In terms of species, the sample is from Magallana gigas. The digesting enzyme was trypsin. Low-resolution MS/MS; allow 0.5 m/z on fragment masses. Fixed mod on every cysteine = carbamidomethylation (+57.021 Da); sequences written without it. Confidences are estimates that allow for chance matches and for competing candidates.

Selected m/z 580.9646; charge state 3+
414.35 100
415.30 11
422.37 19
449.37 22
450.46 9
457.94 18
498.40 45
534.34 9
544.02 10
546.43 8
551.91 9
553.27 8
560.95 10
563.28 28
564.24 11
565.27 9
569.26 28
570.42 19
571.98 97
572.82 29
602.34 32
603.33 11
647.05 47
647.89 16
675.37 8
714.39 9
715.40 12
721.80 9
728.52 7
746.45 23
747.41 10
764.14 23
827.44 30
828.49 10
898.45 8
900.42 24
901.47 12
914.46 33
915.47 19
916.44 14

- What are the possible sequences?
  LTYAPEAPAPQPSAEAK
Assignment confidence: secure, 99%

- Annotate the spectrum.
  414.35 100 y_8++
415.30 11 n/a
422.37 19 b_8++
449.37 22 n/a
450.46 9 n/a
457.94 18 b_9++
498.40 45 y_10++
534.34 9 n/a
544.02 10 n/a
546.43 8 b_5
551.91 9 n/a
553.27 8 n/a
560.95 10 n/a
563.28 28 n/a
564.24 11 n/a
565.27 9 n/a
569.26 28 n/a
570.42 19 n/a
571.98 97 n/a
572.82 29 n/a
602.34 32 y_6
603.33 11 y_6 isotope
647.05 47 y_13++
647.89 16 n/a
675.37 8 b_6
714.39 9 n/a
715.40 12 n/a
721.80 9 n/a
728.52 7 b_7-H2O
746.45 23 b_7
747.41 10 b_7 isotope
764.14 23 y_15++
827.44 30 y_8
828.49 10 y_8 isotope
898.45 8 y_9
900.42 24 n/a
901.47 12 n/a
914.46 33 b_9
915.47 19 b_9 isotope
916.44 14 n/a

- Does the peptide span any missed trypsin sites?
  None present.